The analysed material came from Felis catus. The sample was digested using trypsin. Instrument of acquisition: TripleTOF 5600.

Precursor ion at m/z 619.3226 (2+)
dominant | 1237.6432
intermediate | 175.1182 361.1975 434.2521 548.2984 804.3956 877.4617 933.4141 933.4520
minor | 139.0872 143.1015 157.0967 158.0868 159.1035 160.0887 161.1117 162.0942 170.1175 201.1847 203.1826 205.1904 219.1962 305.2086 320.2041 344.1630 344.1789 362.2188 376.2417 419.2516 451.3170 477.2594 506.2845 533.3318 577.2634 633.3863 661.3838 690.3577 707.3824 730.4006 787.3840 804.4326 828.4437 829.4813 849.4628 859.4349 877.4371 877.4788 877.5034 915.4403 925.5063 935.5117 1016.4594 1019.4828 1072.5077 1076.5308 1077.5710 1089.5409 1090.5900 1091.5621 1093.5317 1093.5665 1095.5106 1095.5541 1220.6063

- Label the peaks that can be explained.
  175.1182 → y1
361.1975 → y2
577.2634 → y4
690.3577 → y5
804.3956 → y6
434.2521 → b1
548.2984 → b2
661.3838 → b3
877.4617 → b5
787.3840 → y6-NH3
730.4006 → b4-H2O
859.4349 → b5-H2O
633.3863 → a3
849.4628 → a5
1237.6432 → precursor

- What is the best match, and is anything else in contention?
  1. (itraq8)-ENISEWR - 98%

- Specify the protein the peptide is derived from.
  Ribose-phosphate pyrophosphokinase 1 (PRPS1, A0ABI7YVU8), residues 157 to 163 (not unique: other genes encoding it, 1).

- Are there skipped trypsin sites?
  No site was missed.

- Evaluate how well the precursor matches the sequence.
  Calc. m/z 619.3276, error -8.0 ppm.